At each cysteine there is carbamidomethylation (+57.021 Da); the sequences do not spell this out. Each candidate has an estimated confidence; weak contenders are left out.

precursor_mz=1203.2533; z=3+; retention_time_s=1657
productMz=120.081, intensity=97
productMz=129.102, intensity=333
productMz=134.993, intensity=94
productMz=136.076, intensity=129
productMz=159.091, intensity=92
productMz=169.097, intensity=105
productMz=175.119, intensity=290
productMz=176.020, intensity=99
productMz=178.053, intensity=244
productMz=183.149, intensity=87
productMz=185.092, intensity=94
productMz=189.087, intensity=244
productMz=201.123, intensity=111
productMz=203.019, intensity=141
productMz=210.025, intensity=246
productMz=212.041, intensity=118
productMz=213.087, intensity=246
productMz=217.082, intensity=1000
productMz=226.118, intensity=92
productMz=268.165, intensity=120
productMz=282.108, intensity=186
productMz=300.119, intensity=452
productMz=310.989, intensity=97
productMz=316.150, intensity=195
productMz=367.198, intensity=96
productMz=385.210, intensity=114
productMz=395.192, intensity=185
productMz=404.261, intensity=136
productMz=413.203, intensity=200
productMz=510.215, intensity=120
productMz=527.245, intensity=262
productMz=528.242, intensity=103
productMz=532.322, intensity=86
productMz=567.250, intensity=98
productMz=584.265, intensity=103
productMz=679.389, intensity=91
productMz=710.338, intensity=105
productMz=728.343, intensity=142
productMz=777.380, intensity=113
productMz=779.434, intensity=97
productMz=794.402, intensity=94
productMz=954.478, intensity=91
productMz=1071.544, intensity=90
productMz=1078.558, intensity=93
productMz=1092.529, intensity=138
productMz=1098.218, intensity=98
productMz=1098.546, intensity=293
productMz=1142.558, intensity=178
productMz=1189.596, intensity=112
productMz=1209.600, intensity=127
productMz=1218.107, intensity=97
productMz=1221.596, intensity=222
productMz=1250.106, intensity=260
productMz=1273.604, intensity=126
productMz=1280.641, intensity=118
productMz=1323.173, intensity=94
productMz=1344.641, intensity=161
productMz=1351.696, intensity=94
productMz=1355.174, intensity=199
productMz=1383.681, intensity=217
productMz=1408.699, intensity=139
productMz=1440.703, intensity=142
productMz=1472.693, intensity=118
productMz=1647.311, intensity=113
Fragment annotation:
- y1 +R, 175.119
- y3 +TK, 404.261
- y4 +Q, 532.322
- y5 +F, 679.389
- y7 +QM[+15.9949], 954.478
- y9 +ST, 1142.558
- y10 +M, 1273.604
- y11 +A, 1344.641
- y12 +Q, 1472.693
- y22++, 1221.596
- y23++ +G, 1250.106
- y25++ +PL, 1355.174
- y26++ +G, 1383.681
- y27++ +N, 1440.703
- b2 +SE, 217.082
- b3 +V, 316.150
- b4 +P, 413.203
- b7 +DSL, 728.343
- y9-CH4SO, 1078.558
- y10-CH4SO, 1209.600
- y11-CH4SO, 1280.641
- y12-CH4SO, 1408.699
- y22-CH4SO++, 1189.596
- y23-CH4SO++, 1218.107
- y25-CH4SO++, 1323.173
- b4-H2O, 395.192
- b5-H2O, 510.215
- b7-H2O, 710.338
- b11-NH3, 1092.529
- a2, 189.087
- a4, 385.210
- int. PS, 185.092
- int. SL, 201.123
- int. PD, 213.087
- int. GPL, 268.165
- int. PDS-H2O, 282.108
- int. PDS, 300.119
- int. PDSLN, 527.245
- int. PDSLNG, 584.265
- immonium F, 120.081
ID: SEVPDSLNGPLGPSEASIASNLQAMSTQM[+15.9949]FQTKR - secure
Calculated monoisotopic mass: 3606.7294 Da; Matched intensity: 70%; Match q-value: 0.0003; From protein: Nonsense-mediated mRNA decay factor SMG5 (Smg5, Q6ZPY2); Position in protein: 547-580; Protein's organism: Mus musculus

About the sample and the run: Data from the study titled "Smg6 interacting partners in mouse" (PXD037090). Sample origin: Mus musculus. The study asks how the NMD endonuclease SMG6 acts in male germ cells and whether it links to the chromatoid body and the piRNA pathway. Testis lysates from adult mice were immunoprecipitated with anti-SMG6, anti-SMG7 or rabbit IgG control, and the bound proteins were identified by mass spectrometry. Sample conditions: material: testis lysate; treatment: immunoprecipitation with anti-SMG7. The peptides result from digestion with trypsin. Measured on LTQ Orbitrap Elite (HCD).